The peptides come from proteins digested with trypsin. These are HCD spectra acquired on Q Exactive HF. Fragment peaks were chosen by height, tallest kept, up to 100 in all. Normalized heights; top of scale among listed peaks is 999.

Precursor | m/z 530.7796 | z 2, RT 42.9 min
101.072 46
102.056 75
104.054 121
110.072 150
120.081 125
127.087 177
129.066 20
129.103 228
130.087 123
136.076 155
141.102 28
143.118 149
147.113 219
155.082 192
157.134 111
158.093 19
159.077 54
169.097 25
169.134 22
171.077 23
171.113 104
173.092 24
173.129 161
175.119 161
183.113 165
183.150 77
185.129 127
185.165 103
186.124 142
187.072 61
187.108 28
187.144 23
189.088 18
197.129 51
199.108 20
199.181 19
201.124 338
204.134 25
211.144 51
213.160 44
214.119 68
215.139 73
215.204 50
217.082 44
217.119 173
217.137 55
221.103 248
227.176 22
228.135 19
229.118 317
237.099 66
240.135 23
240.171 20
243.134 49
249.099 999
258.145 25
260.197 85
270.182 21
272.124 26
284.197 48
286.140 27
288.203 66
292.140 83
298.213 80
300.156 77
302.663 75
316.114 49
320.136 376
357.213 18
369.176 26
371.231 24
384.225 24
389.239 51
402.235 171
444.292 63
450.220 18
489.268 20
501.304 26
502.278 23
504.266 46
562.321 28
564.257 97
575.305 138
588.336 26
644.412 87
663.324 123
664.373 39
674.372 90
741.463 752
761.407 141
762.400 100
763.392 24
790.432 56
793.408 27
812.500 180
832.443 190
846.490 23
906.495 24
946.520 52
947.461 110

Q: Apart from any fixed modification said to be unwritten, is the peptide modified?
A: No, nothing to report.

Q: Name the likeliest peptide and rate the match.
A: LDASVADELK
ID confidence: high

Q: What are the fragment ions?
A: y1 (147.113), y2 (260.197), y3 (389.239), y4 (504.266), y5 (575.305), y6 (674.372), y7 (761.407), y8 (832.443), y9 (947.461), b2 (229.118), b3 (300.156), y1-18 (129.103), y1-17 (130.087), y3-18 (371.231), b4-18 (369.176), a2 (201.124), imm. E (102.056)

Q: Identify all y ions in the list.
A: y1, y2, y3, y4, y5, y6, y7, y8 and y9.

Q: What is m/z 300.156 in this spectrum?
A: m/z 300.156 represents b3, namely the first 3 residues (LDA), charge 1+.